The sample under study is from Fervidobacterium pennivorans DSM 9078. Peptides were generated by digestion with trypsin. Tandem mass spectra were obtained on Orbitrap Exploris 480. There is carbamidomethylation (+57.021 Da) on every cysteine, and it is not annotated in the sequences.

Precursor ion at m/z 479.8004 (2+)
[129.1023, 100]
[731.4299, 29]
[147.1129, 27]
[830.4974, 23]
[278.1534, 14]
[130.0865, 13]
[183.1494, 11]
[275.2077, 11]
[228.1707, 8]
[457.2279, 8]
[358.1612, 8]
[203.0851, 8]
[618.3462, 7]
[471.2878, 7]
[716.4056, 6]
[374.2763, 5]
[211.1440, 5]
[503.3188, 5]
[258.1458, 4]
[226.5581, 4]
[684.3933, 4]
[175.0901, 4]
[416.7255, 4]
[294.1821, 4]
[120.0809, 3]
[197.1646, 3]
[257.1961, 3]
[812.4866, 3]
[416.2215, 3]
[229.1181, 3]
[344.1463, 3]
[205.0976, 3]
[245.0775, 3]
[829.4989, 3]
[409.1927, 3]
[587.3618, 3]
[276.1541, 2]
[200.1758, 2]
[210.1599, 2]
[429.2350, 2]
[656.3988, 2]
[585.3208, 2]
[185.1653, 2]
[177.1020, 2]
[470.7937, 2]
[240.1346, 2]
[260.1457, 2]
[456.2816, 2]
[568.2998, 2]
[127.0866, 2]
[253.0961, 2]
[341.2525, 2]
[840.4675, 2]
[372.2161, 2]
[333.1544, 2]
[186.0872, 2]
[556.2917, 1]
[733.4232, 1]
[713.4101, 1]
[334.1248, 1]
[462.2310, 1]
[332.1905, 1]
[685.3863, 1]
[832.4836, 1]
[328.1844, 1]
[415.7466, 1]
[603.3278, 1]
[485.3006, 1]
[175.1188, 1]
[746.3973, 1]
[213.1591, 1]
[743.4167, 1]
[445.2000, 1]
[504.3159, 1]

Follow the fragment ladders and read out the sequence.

For precursor m/z 479.8004 and charge 2+: neutral mass 957.586 Da.

The y series goes from the C-terminus, and its starting value is water plus a proton (19.018):
y1 147.1129: +128.0951 = K
y2 275.2077: +128.0948 = K
y3 374.2763: +99.0686 = V
y4 503.3188: +129.0425 = E
y5 618.3462: +115.0274 = D
y6 731.4299: +113.0837 = L/I
y7 830.4974: +99.0675 = V
Between the last y ion and the whole peptide (MH+): 128.10 = K

b series, reading in from the N-terminus, initial value a proton (1.007):
b2 228.1707: +227.1634 = a gap that fits K + V (order open)
b3 341.2525: +113.0818 = L/I
b4 456.2816: +115.0291 = D
b5 585.3208: +129.0392 = E
b6 684.3933: +99.0725 = V
b7 812.4866: +128.0933 = K
Delta mass, final b ion to full peptide (MH+ minus water): 128.10 = K

matched_peptide = KVIDEVKK; calculated_mass = 957.586 Da. The ladders do not distinguish L from I.

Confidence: 99%
Assigned peaks:
| m/z | ion |
|---|---|
| 129.1023 | y1-H2O |
| 731.4299 | y6 |
| 147.1129 | y1 |
| 830.4974 | y7 |
| 130.0865 | y1-NH3 |
| 275.2077 | y2 |
| 228.1707 | b2 |
| 457.2279 | int. VIDE |
| 358.1612 | int. IDE |
| 618.3462 | y5 |
| 471.2878 | prec-NH3^2 |
| 374.2763 | y3 |
| 211.1440 | b2-NH3 |
| 503.3188 | y4 |
| 684.3933 | b6 |
| 257.1961 | y2-H2O |
| 812.4866 | b7 |
| 344.1463 | int. DEV |
| 200.1758 | a2 |
| 210.1599 | b2-H2O |
| 656.3988 | a6 |
| 585.3208 | b5 |
| 470.7937 | prec-H2O^2 |
| 456.2816 | b4 |
| 568.2998 | b5-NH3 |
| 341.2525 | b3 |
| 328.1844 | int. VID |